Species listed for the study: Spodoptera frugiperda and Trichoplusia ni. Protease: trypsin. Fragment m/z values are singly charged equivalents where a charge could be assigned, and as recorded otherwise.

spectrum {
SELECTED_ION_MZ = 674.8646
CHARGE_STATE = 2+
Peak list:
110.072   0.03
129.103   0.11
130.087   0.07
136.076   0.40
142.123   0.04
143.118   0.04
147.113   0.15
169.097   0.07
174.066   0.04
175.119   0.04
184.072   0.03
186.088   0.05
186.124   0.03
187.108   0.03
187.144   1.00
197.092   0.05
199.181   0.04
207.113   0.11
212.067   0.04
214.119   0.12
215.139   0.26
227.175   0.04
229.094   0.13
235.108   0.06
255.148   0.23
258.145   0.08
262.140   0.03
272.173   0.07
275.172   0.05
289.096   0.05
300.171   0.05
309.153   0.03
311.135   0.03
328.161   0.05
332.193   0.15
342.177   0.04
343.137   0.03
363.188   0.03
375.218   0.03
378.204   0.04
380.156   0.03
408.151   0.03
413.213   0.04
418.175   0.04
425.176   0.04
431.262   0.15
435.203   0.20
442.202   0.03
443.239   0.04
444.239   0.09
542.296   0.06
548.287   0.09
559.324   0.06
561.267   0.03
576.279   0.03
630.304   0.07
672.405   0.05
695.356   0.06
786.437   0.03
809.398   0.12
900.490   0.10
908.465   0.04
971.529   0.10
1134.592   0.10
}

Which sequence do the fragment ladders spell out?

The precursor appears at m/z 674.8646 with charge 2+; its neutral mass is 1347.715 Da.

From the C-terminus, the y series, with water plus one proton (19.018) as its origin:
y1 147.113: +128.095 = K
y2 275.172: +128.059 = Q
y3 332.193: +57.021 = G
y4 431.262: +99.069 = V
y5 559.324: +128.062 = Q
y6 672.405: +113.081 = L/I
y8 900.490: +228.085 = a gap that could be M + P, or N + N
y9 971.529: +71.039 = A
y10 1134.592: +163.063 = Y
Delta (MH+ - last y): 214.13 = a gap that could be L/I + T

b series read N-terminus first; origin at a proton (1.007):
b2 215.139: +214.132 = a gap that could be L/I + T
b3 378.204: +163.065 = Y

The steps fix [214.132 Da]YA[228.085 Da]LQVGQK, where a mass stands for residues that they leave open. Mass does not tell L from I, so L stands for either.

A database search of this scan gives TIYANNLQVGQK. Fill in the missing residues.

The gap of 214.132 is TI, calculated 214.132.
The gap of 228.085 is NN, calculated 228.086.
Its calculated mass is 1347.715 Da, and the precursor gives 1347.715.

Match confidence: very strong, 99%
Labelled peaks:
m/z 147.113: y1
m/z 275.172: y2
m/z 332.193: y3
m/z 431.262: y4
m/z 559.324: y5
m/z 672.405: y6
m/z 900.490: y8
m/z 971.529: y9
m/z 1134.592: y10
m/z 215.139: b2
m/z 378.204: b3
m/z 129.103: y1-H2O
m/z 130.087: y1-NH3
m/z 258.145: y2-NH3
m/z 542.296: y5-NH3
m/z 187.144: a2
m/z 186.088: internal-AN
m/z 207.113: internal-YA-CO
m/z 229.094: internal-NN
m/z 235.108: internal-YA
m/z 342.177: internal-NNL
m/z 413.213: internal-ANNL
m/z 136.076: imm Y